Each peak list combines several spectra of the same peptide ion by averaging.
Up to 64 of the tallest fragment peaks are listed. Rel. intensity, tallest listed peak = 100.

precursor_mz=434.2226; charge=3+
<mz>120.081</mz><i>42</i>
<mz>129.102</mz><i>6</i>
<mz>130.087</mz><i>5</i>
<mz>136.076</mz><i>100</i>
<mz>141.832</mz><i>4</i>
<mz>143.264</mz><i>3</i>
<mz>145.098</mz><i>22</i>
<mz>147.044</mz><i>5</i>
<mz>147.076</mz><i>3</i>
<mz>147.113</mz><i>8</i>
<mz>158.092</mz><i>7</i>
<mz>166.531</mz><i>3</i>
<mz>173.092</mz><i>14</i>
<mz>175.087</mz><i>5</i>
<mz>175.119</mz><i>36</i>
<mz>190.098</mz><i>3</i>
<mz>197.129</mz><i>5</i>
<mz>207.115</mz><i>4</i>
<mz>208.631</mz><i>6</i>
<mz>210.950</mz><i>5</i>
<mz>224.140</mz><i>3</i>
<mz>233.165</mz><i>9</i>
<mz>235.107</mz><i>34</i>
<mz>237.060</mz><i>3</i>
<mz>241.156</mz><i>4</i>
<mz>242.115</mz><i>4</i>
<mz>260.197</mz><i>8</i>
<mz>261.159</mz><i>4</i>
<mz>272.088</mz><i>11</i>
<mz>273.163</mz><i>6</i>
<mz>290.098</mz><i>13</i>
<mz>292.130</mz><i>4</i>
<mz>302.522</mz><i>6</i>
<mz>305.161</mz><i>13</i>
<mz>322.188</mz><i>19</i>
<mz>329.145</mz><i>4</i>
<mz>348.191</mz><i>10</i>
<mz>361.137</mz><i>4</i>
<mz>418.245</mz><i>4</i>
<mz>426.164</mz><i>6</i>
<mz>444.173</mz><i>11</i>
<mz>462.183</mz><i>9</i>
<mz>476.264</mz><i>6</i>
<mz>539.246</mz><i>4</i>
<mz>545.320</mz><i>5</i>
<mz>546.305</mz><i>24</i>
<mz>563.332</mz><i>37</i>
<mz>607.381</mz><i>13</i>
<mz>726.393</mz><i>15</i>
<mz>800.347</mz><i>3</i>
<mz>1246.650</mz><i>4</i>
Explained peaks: 136.076 -> imm. Y | 120.081 -> imm. F | 563.332 -> y4 | 175.119 -> y1 | 546.305 -> y4-17 | 145.098 -> a2 | 322.188 -> y2 | 726.393 -> y5 | 173.092 -> b2 | 290.098 -> int. SSD | 305.161 -> y2-17 | 444.173 -> b5-18 | 272.088 -> int. SSD-18 | 233.165 -> int. LF-28 | 462.183 -> b5 | 158.092 -> y1-17 | 545.320 -> y4-18 | 418.245 -> y3-17 | 261.159 -> int. LF | 292.130 -> int. YQ | 361.137 -> int. ASSD | 242.115 -> b3-18 | 329.145 -> b4-18
Leading candidate: TASSDLYQLFR
Assignment confidence: 99%
Molecular formula: C58H89N15O19
Intensity explained: 70%
Cleavages seen: 6 of 10
From protein: Pyrimidine/purine nucleotide 5'-monophosphate nucleosidase (ppnN, P0ADR8)
Position in protein: 25-35
Species: Escherichia coli
Order taken from the database: T1-A2, S3-D5, Q8-L9

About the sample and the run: Organism: Escherichia coli. Method used for fragmentation: HCD.